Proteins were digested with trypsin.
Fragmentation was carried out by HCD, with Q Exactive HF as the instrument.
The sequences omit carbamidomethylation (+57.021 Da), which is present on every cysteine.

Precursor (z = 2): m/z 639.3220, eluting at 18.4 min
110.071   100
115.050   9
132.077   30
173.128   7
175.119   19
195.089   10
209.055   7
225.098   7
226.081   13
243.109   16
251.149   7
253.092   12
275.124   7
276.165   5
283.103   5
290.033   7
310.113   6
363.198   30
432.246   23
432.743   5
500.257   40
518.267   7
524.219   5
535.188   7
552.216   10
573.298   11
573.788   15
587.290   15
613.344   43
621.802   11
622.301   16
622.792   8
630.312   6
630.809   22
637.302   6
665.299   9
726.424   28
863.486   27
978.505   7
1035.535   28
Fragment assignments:
175.119  y1
276.165  y2
363.198  y3
500.257  y4
613.344  y5
726.424  y6
863.486  y7
432.246  y7^2
978.505  y8
1035.535  y9
518.267  y9^2
243.109  b2
552.216  b5
665.299  b6
573.298  y10-18^2
573.788  y10-17^2
225.098  b2-18
226.081  b2-17
283.103  b3-17
535.188  b5-17
524.219  a5
637.302  a6
630.312  precursor-18^2
630.809  precursor-17^2
251.149  internal HL
253.092  internal DH
310.113  internal GDH
110.071  imm. H
Possible peptides: {"NQGDHLLHSTR": "99%"}
Modified residues: none | Chemical formula: C52H84N20O18 | Calculated mass: 1276.6272 Da | Error: +1.7 ppm | Explained intensity: 80% | Cleavages seen: 9 of 10 | Neutral mass: 1276.629 Da